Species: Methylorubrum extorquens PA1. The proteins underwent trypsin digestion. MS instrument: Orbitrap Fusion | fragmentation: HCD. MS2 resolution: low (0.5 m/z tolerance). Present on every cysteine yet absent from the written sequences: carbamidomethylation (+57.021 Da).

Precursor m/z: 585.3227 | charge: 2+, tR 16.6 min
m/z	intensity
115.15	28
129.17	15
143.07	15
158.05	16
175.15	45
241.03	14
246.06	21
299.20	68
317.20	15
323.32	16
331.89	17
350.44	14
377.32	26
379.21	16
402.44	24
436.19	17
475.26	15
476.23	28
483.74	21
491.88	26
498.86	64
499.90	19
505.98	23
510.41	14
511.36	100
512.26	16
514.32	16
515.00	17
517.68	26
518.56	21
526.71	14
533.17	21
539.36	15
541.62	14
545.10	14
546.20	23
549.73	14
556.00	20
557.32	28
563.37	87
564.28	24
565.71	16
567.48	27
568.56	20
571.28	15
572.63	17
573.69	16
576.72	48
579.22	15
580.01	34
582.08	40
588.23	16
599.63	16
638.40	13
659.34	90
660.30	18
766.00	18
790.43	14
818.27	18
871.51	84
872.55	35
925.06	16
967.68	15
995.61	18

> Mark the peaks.
  115.15 a2
  143.07 b2
  158.05 y1-NH3
  175.15 y1
  246.06 y2
  299.20 b3
  317.20 y3
  379.21 b4-NH3
  475.26 y5
  511.36 b5
  512.26 b5 iso1
  514.32 y10^2
  576.72 prec-H2O^2
  582.08 b6
  588.23 y6
  659.34 y7
  660.30 y7 iso1
  871.51 y9
  872.55 y9 iso1
  995.61 b11

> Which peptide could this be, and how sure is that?
1. AARPDALGTAAR (confidence 99%)

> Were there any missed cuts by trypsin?
Missed cleavages: none.

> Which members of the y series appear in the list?
y1, y2, y3, y5, y6, y7, y9 and y10.

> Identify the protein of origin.
Aspartate ammonia-lyase (Aspartase) (aspA, A0A2N9AL84), residues 67 to 78.